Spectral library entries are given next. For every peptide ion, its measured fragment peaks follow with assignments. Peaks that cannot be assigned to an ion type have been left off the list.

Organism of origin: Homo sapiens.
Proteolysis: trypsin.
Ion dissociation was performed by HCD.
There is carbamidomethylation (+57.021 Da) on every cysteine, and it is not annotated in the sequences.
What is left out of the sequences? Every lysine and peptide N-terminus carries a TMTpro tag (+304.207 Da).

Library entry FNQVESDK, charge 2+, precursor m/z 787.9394
305.216/67 = whole tag
424.290/32 = a1
451.322/100 = y1
452.286/70 = b1
538.334/10 = a2
566.328/57 = b2
653.381/65 = y3
666.389/30 = a3
694.386/97 = b3
764.414/12 = y4-H2O
765.460/16 = a4
779.427/21 = precursor-NH3++
782.423/66 = y4
793.455/64 = b4
881.491/36 = y5
894.507/12 = a5
922.496/62 = b5
991.537/7 = y6-H2O
992.526/11 = y6-NH3
1009.549/24 = y6
1106.555/9 = b7-H2O
1107.533/8 = b7-NH3
1123.598/30 = y7
1124.559/63 = b7
Match probability: 0.99

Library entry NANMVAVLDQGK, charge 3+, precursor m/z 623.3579
143.117/7 = internal-VA-CO
171.112/7 = internal-VA
185.164/5 = internal-VL-CO
186.087/2 = internal-AN
201.123/3 = internal-LD-CO
213.159/3 = internal-VL
226.164/2 = y1++
229.118/6 = internal-LD
244.092/3 = internal-DQ
254.675/2 = y2++
305.215/6 = whole tag
310.189/2 = y3-NH3++
328.187/2 = internal-VLD
357.176/1 = internal-LDQ
419.258/7 = b1
451.321/19 = y1
490.295/8 = b2
508.342/46 = y2
576.345/2 = a3
604.337/86 = b3
618.388/3 = y3-H2O
619.373/15 = y3-NH3
636.400/18 = y3
707.381/12 = a4
733.417/2 = y4-H2O
735.377/100 = b4
751.427/30 = y4
806.452/4 = a5
817.421/2 = b5-NH3
834.446/25 = b5
846.504/2 = y5-H2O
864.510/13 = y5
877.487/2 = a6
888.457/3 = b6-NH3
905.483/46 = b6
963.576/2 = y6
1004.552/8 = b7
1034.613/2 = y7
Match probability: 0.99

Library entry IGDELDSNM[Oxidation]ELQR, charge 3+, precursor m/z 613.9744
112.087/4 = immonium R-NH3
158.092/7 = y1-NH3
173.055/4 = internal-GD
175.119/57 = y1
185.055/5 = internal-DS-H2O
201.123/2 = internal-LD-CO
202.082/4 = internal-SN
203.066/3 = internal-DS
229.118/8 = internal-LD
245.076/4 = internal-DE
286.151/7 = y2-NH3
302.098/2 = internal-GDE
303.177/21 = y2
305.215/18 = whole tag
390.305/13 = a1
399.234/3 = y3-NH3
416.261/19 = y3
418.300/36 = b1
475.321/14 = b2
527.292/5 = y4-H2O
545.303/19 = y4
590.347/79 = b3
628.340/14 = y5-CH4SO
691.395/20 = a4
692.335/6 = y5
701.381/3 = b4-H2O
719.389/100 = b4
742.381/13 = y6-CH4SO
806.376/5 = y6
829.414/25 = y7-CH4SO
832.475/7 = b5
893.415/8 = y7
894.415/8 = y7 13C
944.440/24 = y8-CH4SO
945.442/26 = y8-CH4SO 13C
947.499/7 = b6
948.503/8 = b6 13C
991.427/4 = y8-NH3
1008.437/6 = y8
Match probability: 0.99